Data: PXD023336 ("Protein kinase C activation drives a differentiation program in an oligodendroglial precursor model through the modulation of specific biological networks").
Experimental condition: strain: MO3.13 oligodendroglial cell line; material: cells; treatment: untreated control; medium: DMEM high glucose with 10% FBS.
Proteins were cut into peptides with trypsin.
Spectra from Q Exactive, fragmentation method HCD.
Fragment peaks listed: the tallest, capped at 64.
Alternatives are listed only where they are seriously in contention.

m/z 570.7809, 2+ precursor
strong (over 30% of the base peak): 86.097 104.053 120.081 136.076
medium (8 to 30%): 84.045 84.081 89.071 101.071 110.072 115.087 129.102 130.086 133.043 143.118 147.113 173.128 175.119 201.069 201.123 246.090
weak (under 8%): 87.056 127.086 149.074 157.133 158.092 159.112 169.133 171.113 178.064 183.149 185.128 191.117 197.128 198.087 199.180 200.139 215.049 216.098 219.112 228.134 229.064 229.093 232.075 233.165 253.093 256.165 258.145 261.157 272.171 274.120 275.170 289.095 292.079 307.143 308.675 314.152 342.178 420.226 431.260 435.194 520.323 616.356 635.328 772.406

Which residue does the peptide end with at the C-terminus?
Lysine [K].

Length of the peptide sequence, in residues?
9 amino acid residues.

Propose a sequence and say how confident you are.
MNLFSLC[Carbamidomethyl]QK
Probability: 0.99
Other possibilities: -

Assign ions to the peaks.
{"86.097": "immonium L/I", "120.081": "immonium F", "104.053": "immonium M", "129.102": "y1-H2O", "84.081": "immonium K-NH3", "246.090": "b2", "84.045": "immonium Q-NH3", "101.071": "immonium Q", "133.043": "immonium C(cam)", "130.086": "y1-NH3", "147.113": "y1", "635.328": "y5", "435.194": "y3", "258.145": "y2-NH3", "229.064": "b2-NH3", "275.170": "y2", "87.056": "immonium N"}

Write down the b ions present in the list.
b2.